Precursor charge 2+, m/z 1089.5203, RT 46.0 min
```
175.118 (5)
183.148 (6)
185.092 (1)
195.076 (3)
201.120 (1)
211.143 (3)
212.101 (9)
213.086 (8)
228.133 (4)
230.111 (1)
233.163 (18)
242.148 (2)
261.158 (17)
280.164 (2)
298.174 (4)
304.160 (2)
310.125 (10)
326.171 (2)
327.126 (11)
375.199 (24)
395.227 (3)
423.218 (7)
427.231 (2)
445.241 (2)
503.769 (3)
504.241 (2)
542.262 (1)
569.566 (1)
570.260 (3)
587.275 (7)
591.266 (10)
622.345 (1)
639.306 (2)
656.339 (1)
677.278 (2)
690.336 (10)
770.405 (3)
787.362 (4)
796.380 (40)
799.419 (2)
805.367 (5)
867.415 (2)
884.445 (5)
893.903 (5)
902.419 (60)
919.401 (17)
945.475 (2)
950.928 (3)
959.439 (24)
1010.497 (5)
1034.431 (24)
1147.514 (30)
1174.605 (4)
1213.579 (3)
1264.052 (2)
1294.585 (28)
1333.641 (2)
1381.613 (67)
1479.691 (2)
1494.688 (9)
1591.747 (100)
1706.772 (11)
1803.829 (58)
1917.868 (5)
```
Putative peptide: FLNPDPISFLDNDVSEAER
Assignment confidence: 99%
Molecular formula: C96H144N24O34 | Precursor error: -0.7 ppm | Share of listed intensity explained: 91% | Cleavages seen: 17 of 18 | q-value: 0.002 | Neutral mass: 2177.026 Da | Cleavage: one end was not made by the enzyme | Order not fixed by the main ion series: F1-L2
Explained peaks: 1591.747 y14+; 1381.613 y12+; 902.419 y16++; 1803.829 b16+; 796.380 y14++; 1147.514 y10+; 1294.585 y11+; 375.199 b3+; 1034.431 y9+; 959.439 y17++; 233.163 a2+; 261.158 b2+; 919.401 y8+; 1706.772 y15+; 327.126 internal-NPD; 690.336 y6+; 591.266 y5+; 212.101 internal-NP; 1494.688 y13+; 213.086 internal-PD; 587.275 b5+; 423.218 internal-PDPI; 183.148 internal-PI-CO; 893.903 y16-NH3++; 1917.868 y17+; 175.118 y1+; 884.445 b8+; 805.367 y7+; 298.174 internal-PIS; 228.133 internal-LN; 950.928 y17-NH3++; 211.143 internal-PI; 867.415 b8-NH3+; 504.241 y4+; 445.241 internal-PISF; 280.164 internal-PIS-H2O; 304.160 y2+; 326.171 internal-DPI; 201.120 internal-IS; 185.092 internal-PD-CO

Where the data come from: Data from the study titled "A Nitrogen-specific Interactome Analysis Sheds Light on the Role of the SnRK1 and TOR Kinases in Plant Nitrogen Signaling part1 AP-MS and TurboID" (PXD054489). The sample comes from Arabidopsis thaliana. Sample conditions: strain: PSB-D cell culture; material: cell suspension culture cells. Proteins were subjected to digestion with trypsin. Data were collected on Q Exactive.